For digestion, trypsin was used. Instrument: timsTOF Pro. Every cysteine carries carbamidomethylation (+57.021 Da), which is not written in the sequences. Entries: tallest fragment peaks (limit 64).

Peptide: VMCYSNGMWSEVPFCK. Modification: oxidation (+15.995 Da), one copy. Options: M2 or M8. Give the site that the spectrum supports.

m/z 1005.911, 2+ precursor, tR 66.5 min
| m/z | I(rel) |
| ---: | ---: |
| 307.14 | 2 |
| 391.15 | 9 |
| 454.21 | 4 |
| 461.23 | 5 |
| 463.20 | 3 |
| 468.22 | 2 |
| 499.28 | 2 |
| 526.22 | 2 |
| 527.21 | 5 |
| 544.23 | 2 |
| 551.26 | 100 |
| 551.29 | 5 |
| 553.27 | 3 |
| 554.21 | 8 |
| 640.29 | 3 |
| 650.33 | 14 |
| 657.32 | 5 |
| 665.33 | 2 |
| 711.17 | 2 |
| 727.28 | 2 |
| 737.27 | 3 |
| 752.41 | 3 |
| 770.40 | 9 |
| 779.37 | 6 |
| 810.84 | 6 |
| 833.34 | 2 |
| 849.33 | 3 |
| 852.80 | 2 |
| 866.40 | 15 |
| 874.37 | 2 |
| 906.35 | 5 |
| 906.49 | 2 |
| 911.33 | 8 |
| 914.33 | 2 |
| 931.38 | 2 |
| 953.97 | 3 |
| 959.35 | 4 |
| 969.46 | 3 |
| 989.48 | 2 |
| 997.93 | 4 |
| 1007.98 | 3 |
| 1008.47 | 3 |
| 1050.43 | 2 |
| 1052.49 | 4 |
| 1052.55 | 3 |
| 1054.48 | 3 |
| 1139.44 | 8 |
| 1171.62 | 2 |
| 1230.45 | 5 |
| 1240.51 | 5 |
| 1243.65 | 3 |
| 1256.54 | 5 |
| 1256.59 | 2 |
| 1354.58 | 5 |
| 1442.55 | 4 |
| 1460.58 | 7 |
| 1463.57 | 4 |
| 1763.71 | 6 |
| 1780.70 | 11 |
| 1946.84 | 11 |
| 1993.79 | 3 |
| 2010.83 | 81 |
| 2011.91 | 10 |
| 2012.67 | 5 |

When tested against b3 at 391.15, b4 at 554.21 and y14 at 1780.70, the placement at M8 holds and the placement at M2 does not. The site is M8: VMCYSNGM[+15.9949]WSEVPFCK.

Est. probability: 0.99
Peak identities: y2 at 307.14 | y3 at 454.21 | y4 at 551.26 | y5 at 650.33 | y6 at 779.37 | y7 at 866.40 | y8 at 1052.49 | y10 at 1256.54 | y13 2+ at 810.84 | y14 at 1780.70 | b3 at 391.15 | b4 at 554.21 | b8 at 959.35 | b12 at 1460.58 | y14-NH3 at 1763.71 | b6-H2O at 737.27 | b12-H2O at 1442.55 | p at 2010.83
Another precursor seems to contribute: SINNDIITDICTEDACR, charge 2, m/z 1005.45; its peaks: b5 at 544.23 | b6 at 657.32 | b7 at 770.40 | y7 at 911.33 | y9 at 1139.44